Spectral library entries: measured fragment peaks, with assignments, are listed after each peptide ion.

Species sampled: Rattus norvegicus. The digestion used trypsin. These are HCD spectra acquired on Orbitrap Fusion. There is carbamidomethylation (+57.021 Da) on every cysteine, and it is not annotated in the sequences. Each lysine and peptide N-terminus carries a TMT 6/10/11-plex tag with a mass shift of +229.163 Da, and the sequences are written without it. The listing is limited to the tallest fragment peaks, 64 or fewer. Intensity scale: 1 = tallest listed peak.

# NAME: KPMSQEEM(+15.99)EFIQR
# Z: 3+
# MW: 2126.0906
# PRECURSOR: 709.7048
mz Int. ion
120.081 0.22 imm F
153.102 0.08
158.092 0.07 y1-NH3+
173.149 0.05
175.119 0.42 y1+
176.160 0.07
188.160 0.08
201.106 0.09
230.170 1.00 whole tag
247.197 0.18
248.181 0.06
268.141 0.08
269.125 0.07
280.220 0.67
286.151 0.18 y2-NH3+
294.218 0.26 b1++
303.178 0.12 y2+
313.244 0.05
371.204 0.14
394.268 0.21
400.277 0.06
408.265 0.19 b3++
416.262 0.08 y3+
429.304 0.17
430.301 0.21
432.312 0.12
433.310 0.13
437.783 0.22
444.192 0.06 internal PMSQ
451.781 0.20 b4++
460.295 0.11
501.813 0.26
515.810 0.30 b5++
559.434 0.13 a1+
563.330 0.27 y4+
566.334 0.30
573.234 0.07 internal PMSQE
580.332 0.41 b6++
587.429 0.35 b1+
601.853 0.08
630.856 0.24
644.853 0.57 b7++
659.693 0.16
660.028 0.23
682.700 0.07
686.372 0.31
688.372 0.34 precursor-CH4SO+++
688.706 0.62 precursor-CH4SO+++ iso1
692.373 0.15 y5+
718.872 0.05
736.895 0.09
750.893 0.34
775.410 0.22 y6-CH4SO+
782.893 0.06 b9++
810.430 0.05
824.427 0.08
904.452 0.17 b11-NH3++
917.974 0.06
952.991 0.08
953.492 0.22
1033.495 0.12 y8-CH4SO+
1248.584 0.14 y10-CH4SO+
1476.677 0.35 y12-CH4SO+
1477.680 0.35 y12-CH4SO+ iso1
Certainty: 0.99

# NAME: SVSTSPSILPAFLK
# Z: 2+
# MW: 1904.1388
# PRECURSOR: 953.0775
mz Int. ion
120.080 0.10 imm F
136.075 0.05
138.055 0.09
141.102 0.07 internal PA-CO
157.097 0.04 internal SP-CO
169.097 0.06 internal PA
173.149 0.06
175.119 0.04
175.156 0.04
176.159 0.07
183.149 0.06
185.092 0.09 internal SP
186.152 0.08
188.160 0.06
230.170 1.00 whole tag
242.114 0.03
248.180 0.39
254.113 0.04
280.165 0.09 internal PSI-H2O
289.207 0.17 a1+
298.176 0.05 internal PSI
315.259 0.04
316.165 0.07 internal PAF
317.202 0.40 b1+
359.213 0.03
376.276 0.47 y1+
388.276 0.20 a2+
398.258 0.04 b2-H2O+
401.254 0.05
416.271 0.24 b2+
429.251 0.04 internal LPAF
475.308 0.06 a3+
485.291 0.04 b3-H2O+
489.360 0.15 y2+
503.303 0.28 b3+
560.327 0.04
570.383 0.03
576.354 0.10 a4+
586.341 0.07 b4-H2O+
604.351 0.18 b4+
607.712 0.04
636.428 0.18 y3+
647.355 0.04
647.394 0.04
650.398 0.03
655.364 0.05
663.388 0.12 a5+
673.373 0.11 b5-H2O+
691.383 0.29 b5+
707.466 0.03 y4+
804.518 0.43 y5+
847.472 0.05 a7+
848.477 0.06
857.459 0.10 b7-H2O+
875.469 0.15 b7+
917.601 0.08 y6+
918.606 0.08 y6+ iso1
960.558 0.09 a8+
970.543 0.05 b8-H2O+
988.550 0.11 b8+
999.699 0.03
1063.540 0.03
1101.632 0.09 b9+
1215.771 0.06
Certainty: 0.99

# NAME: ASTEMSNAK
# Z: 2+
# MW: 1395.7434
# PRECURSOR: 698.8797
mz Int. ion
151.851 0.06
151.862 0.10
151.882 0.07
151.891 0.05
173.150 0.05
175.119 0.06
176.160 0.04
181.600 0.05
186.153 0.05
188.159 0.07
230.170 1.00 whole tag
230.176 0.05
248.181 0.08
273.212 0.14 a1+
285.212 0.05
301.208 0.13 b1+
313.208 0.08
360.246 0.04 a2+
376.277 0.25 y1+
387.256 0.05
388.240 0.06 b2+
441.267 0.12
447.313 0.10 y2+
489.288 0.05 b3+
504.336 0.11
526.354 0.05
554.350 0.07
561.357 0.05 y3+
590.335 0.06 a4+
618.331 0.10 b4+
623.869 0.05
624.367 0.22
641.383 0.04
648.389 0.06 y4+
665.891 0.21
666.894 0.83
677.370 0.06
684.361 0.10
690.359 0.05
690.400 0.05
749.373 0.08 b5+
777.431 0.07
778.433 0.10
779.433 0.14 y5+
827.448 0.04
828.450 0.06
829.453 0.06
836.402 0.06 b6+
886.474 0.05
892.522 0.08
908.473 0.04 y6+
950.449 0.09 b7+
955.508 0.04
1002.551 0.06
1020.575 0.04
1103.617 0.05
1173.651 0.05
1174.657 0.18
1176.658 0.13
1238.630 0.04
1239.622 0.10
1241.632 0.08
1408.350 0.04
1506.578 0.04
Certainty: 0.99

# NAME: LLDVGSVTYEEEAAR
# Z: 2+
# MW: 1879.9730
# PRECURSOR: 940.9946
mz Int. ion
136.076 0.13 imm Y
138.055 0.03
158.092 0.12 y1-NH3+
173.149 0.04
175.119 0.37 y1+
176.160 0.05
181.600 0.06
183.113 0.06
186.153 0.07
187.108 0.03 internal SV
188.159 0.08
226.119 0.03
229.129 0.05 y2-NH3+
229.167 0.04
230.170 1.00 whole tag
230.176 0.05
231.097 0.03 internal EE-CO
237.123 0.12 internal TY-CO
241.082 0.08 internal EE-H2O
246.156 0.08 y2+
248.181 0.04
259.092 0.07 internal EE
265.118 0.06 internal TY
293.113 0.07 internal YE
300.166 0.05 y3-NH3+
301.207 0.04
315.259 0.34 a1+
317.193 0.22 y3+
327.166 0.03
343.254 0.39 b1+
345.177 0.03 internal GSVT
365.239 0.03
376.276 0.05
388.135 0.03 internal EEE
394.161 0.04 internal TYE
428.343 0.05 a2+
446.236 0.13 y4+
456.338 0.13 b2+
498.800 0.06
499.381 0.05
507.806 0.04
523.204 0.03 internal TYEE
529.273 0.05
571.366 0.73 b3+
575.278 0.17 y5+
670.435 0.09 b4+
704.321 0.03 y6+
727.455 0.12 b5+
786.492 0.06 a6+
796.477 0.10 b6-H2O+
814.487 0.22 b6+
867.382 0.05 y7+
885.559 0.04 a7+
913.555 0.09 b7+
968.432 0.05 y8+
996.592 0.09 b8-H2O+
1014.603 0.11 b8+
1067.497 0.03 y9+
1154.531 0.03 y10+
1211.552 0.14 y11+
1292.609 0.03 y12-H2O+
1310.620 0.31 y12+
1425.648 0.09 y13+
1538.731 0.10 y14+
Certainty: 0.99

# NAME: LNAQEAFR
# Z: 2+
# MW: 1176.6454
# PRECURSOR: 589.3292
mz Int. ion
120.081 0.35 imm F
141.102 0.06
158.092 0.20 y1-NH3+
175.119 0.68 y1+
188.160 0.06
190.097 0.14
191.118 0.09
230.170 0.75 whole tag
248.640 0.19
283.140 0.17
290.159 0.10
305.161 0.23 y2-NH3+
315.260 0.20 a1+
322.158 0.54
322.188 0.08 y2+
328.701 0.07
329.146 0.07 internal AQE
343.255 0.24 b1+
364.703 0.10
367.230 0.24
374.215 0.09
376.198 0.09 y3-NH3+
378.700 0.12
393.224 0.50 y3+
396.225 0.07
457.298 0.37 b2+
485.247 0.06
496.273 0.34
500.340 0.12 a3+
502.273 0.23
522.267 0.07 y4+
528.335 0.36 b3+
545.362 0.12
579.310 0.19
580.323 0.07 precursor-H2O++
580.817 0.16 precursor-NH3++
615.358 0.22
628.399 0.13 a4+
643.308 0.26
650.326 0.09 y5+
656.394 0.52 b4+
664.399 0.06
692.394 0.10
721.363 0.17 y6+
728.397 0.10
728.442 0.10
756.392 0.20
757.442 0.17 a5+
768.409 0.07 b5-NH3+
785.436 0.79 b5+
818.379 0.12 y7-NH3+
828.478 0.09 a6+
835.406 0.47 y7+
842.484 0.17
856.473 0.52 b6+
913.521 0.13
948.489 0.29
975.544 0.09
1002.501 0.11
1005.512 0.11
1010.573 0.25
1019.526 0.77
1020.526 1.00
1022.536 0.64
Certainty: 0.99